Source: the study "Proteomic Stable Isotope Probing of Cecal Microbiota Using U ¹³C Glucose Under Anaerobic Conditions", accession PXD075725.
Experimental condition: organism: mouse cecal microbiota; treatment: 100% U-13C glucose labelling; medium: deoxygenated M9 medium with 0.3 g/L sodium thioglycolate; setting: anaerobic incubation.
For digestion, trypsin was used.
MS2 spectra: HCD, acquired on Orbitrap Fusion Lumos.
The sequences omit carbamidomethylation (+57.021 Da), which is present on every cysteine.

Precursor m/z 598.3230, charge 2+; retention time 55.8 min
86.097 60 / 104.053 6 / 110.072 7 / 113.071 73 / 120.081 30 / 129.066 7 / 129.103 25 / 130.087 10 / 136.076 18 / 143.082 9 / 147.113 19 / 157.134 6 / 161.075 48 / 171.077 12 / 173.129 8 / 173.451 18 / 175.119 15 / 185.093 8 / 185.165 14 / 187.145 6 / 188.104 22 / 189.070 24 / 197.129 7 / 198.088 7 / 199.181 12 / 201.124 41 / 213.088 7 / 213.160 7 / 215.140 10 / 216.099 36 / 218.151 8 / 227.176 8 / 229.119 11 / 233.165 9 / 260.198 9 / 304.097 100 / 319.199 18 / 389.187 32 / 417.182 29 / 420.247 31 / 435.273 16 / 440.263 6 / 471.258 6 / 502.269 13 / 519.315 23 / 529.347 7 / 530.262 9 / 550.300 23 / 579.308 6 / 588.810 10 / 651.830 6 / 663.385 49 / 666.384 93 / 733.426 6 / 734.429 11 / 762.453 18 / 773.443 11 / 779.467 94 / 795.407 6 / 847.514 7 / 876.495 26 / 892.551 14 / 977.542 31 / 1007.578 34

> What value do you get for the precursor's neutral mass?
1194.631 Da; that is (m/z − 1.00728) times 2.

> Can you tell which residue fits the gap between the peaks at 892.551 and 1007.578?
The observed gap, 115.027, agrees with the residue mass of aspartate (D), 115.027.

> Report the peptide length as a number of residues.
It contains 11 residues.

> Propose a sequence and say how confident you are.
1. GMDIIFVTTAK | 0.99

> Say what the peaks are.
b3 304.097, y7 779.467, y6 666.384, imm L/I 86.097, a2 161.075, y2-NH3 201.124, y9 1007.578, a4 389.187, y4 420.247, imm F 120.081, b4 417.182, y1-H2O 129.103, b2 189.070, y5 519.315, y1 147.113, y3 319.199, y8 892.551, a5 502.269, II-CO internal 199.181, DI internal 229.119, y1-NH3 130.087, b5 530.262, y2 218.151, II internal 227.176, imm M 104.053
Looks chimeric with: NTTNVIDFLR, charge 2, m/z 596.82; its peaks: y1 175.119, b2 216.099, y3 435.273, y4 550.300, y5 663.385, y6 762.453, y7 876.495, y8 977.542